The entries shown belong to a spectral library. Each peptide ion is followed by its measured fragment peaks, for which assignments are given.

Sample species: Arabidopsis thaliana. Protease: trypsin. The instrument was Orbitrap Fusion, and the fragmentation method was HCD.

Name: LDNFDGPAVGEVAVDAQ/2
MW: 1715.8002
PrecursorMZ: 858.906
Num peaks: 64
130.0495 392 y1-NH3
136.0754 49
143.1179 50 internal AV-CO
147.0760 999 y1
159.0762 89 internal GE-CO
171.1125 83 internal AV
181.6231 162
187.0710 155 internal GE
201.0860 73 y2-NH3
218.1133 391 y2
226.1195 44 internal GPA
229.1175 57 b2
230.0786 58 internal DN
258.1455 49
268.1632 43 internal PAV
270.1086 56 internal DGP
286.1402 378 internal VGE
286.1677 42
315.1297 71 y3-H2O
329.1842 71
333.1405 181 y3
343.1621 80 b3
357.1769 368 internal AVGE
385.2090 61 internal VGEV
414.2012 64 y4-H2O
432.2096 98 y4
440.2160 47
454.2286 52 internal PAVGE
456.2466 156
462.2342 69 a4
472.2052 45
483.2603 45
485.2308 46 y5-H2O
490.2318 44 b4
503.2482 55 y5
511.2491 72
519.2893 52
543.2397 57
571.2678 55
605.2595 95 b5
624.3402 62
642.3087 83
645.2397 66 b6-NH3
648.3311 56
662.2734 43 b6
684.2913 58
700.2554 80
796.3722 64
799.3301 48
811.3965 51
812.3719 55 b8-H2O
813.3439 107 b8-NH3
816.3560 53
830.3717 146 b8
884.3971 59
894.4078 58
901.4546 54
911.4058 56
912.4120 105 b9-NH3
929.4419 188 b9
1098.4744 53 b11-NH3
1115.4996 196 b11
1214.5663 66 b12
1449.2566 43
Probability correct: 0.99

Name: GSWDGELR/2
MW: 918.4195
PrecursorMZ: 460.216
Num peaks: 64
81.1311 17
84.0444 26 immonium E-H2O
84.0805 234
86.0962 157 immonium L/I
93.3469 19
99.0551 99
102.0545 25 immonium E
110.0719 17
115.0862 24
117.0656 123 a2
120.0805 130
127.0502 23 b2-H2O
129.1019 121
130.0650 167
132.0805 67
136.0750 32
144.0766 43
145.0606 89 b2
147.1134 29
158.0918 40 y1-NH3
159.0762 36
159.0915 949 immonium W
170.0599 225
173.1282 45
175.1187 218 y1
176.1075 32
181.6159 34
181.6348 61
187.0867 86
205.8397 19
211.0869 35
221.0716 22
231.1494 28
233.1431 18
235.1188 22
246.1239 64 internal SW-CO
246.1820 25
271.1768 68 y2-NH3
274.1184 44 internal SW
285.0873 130
288.2028 412 y2
300.1190 24
302.1041 32
310.3300 19
313.1288 54 b3-H2O
319.1767 27
319.6724 36
342.1095 21
370.6717 38
372.9959 20
379.6772 359 y6-NH3 2+
417.2448 59 y3
471.1522 27
474.2664 696 y4
540.2910 24
556.3215 23
571.2771 46 y5-H2O
572.2654 35 y5-NH3
589.2930 999 y5
637.3412 88
644.2991 29
758.3378 44
775.3715 265 y6
815.4276 20
Probability correct: 0.99

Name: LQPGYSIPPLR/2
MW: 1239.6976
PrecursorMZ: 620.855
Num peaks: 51
86.0959 198 immonium L/I
111.0585 22
111.0678 14
127.0861 20 internal PG-CO
131.1173 205
136.0752 56 immonium Y
143.1171 31
155.0809 95 internal PG
171.1118 17
175.1183 36 y1
181.6363 31
193.0974 10
208.0963 43
214.1541 19 a2
225.1229 114 b2-NH3
242.1492 204 b2
265.1193 11
273.1207 10
288.2024 13 y2
290.1492 18
293.1124 10
308.1967 12 internal IPP
318.1446 91 internal PGY
337.1857 40
340.6109 11
377.1809 21
385.2545 24 y3
387.1663 84
405.1767 67 internal PGYS
422.2783 20
465.2813 65 y4-NH3
472.2554 30
475.9636 10
482.2277 19
482.3078 542 y4
490.2638 44
491.2792 30 y9-H2O 2+
500.2824 287 y9 2+
518.2593 43 internal PGYSI
555.3098 37 y10-H2O 2+
595.3906 76 y5
626.3126 17
682.4238 218 y6
748.4426 10
827.3919 12
845.4860 107 y7
902.5084 185 y8
948.5132 19
997.4939 55
999.5607 999 y9
1110.5988 16 y10-NH3
Probability correct: 0.99